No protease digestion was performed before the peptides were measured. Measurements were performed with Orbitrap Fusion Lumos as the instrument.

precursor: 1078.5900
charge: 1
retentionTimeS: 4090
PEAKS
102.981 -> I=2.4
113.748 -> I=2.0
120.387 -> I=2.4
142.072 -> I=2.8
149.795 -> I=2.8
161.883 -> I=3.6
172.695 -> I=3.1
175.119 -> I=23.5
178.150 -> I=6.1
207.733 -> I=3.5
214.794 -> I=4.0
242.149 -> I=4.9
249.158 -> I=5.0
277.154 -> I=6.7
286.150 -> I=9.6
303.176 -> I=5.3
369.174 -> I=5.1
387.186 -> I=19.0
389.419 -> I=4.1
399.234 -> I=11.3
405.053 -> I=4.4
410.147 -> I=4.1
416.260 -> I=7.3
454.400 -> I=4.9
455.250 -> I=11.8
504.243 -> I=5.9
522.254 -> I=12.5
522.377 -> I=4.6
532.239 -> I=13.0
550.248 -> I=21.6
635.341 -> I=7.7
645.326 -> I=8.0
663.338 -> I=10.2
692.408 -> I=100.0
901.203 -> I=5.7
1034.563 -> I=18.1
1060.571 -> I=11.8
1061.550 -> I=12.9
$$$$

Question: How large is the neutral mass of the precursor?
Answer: It is 1077.583 Da, since (m/z − 1.00728) × 1 gives that value.

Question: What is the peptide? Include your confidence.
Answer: GTLDYILQR
Chance of being right: 0.99
Competing matches: none found

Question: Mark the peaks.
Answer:
y1	175.119
internal-LQ	242.149
internal-YI-CO	249.158
internal-YI	277.154
y2	303.176
b4-H2O	369.174
b4	387.186
y3	416.260
a5	522.254
b5-H2O	532.239
b5	550.248
a6	635.341
b6-H2O	645.326
b6	663.338
y5	692.408
prec-H2O	1060.571
prec-NH3	1061.550